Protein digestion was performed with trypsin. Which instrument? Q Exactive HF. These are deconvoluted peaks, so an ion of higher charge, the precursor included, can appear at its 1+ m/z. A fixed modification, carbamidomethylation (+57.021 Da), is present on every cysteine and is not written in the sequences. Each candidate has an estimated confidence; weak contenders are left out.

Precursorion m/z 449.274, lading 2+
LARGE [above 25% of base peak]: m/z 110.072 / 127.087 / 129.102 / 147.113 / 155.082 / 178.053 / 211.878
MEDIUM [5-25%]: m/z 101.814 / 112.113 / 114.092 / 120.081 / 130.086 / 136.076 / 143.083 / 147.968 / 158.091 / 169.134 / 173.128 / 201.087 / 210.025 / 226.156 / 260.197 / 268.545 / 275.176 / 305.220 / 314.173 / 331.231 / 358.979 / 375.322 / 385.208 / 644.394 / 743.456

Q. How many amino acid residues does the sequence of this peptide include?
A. 9 residues in total.

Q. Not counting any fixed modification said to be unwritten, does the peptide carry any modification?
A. No.

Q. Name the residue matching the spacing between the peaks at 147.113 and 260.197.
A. The match is leucine or isoleucine (L/I): gap 113.084, residue mass 113.084.

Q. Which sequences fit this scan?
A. GPVAIEAIK [0.99]

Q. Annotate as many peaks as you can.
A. 127.087 -> a2; 129.102 -> y1-H2O; 130.086 -> y1-NH3; 147.113 -> y1; 155.082 -> b2; 201.087 -> int. EA; 226.156 -> a3; 260.197 -> y2; 314.173 -> int. AIE; 331.231 -> y3; 385.208 -> int. AIEA; 644.394 -> y6; 743.456 -> y7

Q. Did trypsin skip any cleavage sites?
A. Missed cleavages: none.

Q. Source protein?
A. Fumarate hydratase class I (fumA, Q0K8Q6), residues 421 to 429.

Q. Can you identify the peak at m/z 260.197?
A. That's y2 at m/z 260.197, in other words the last 2 residues (IK), charge 1+.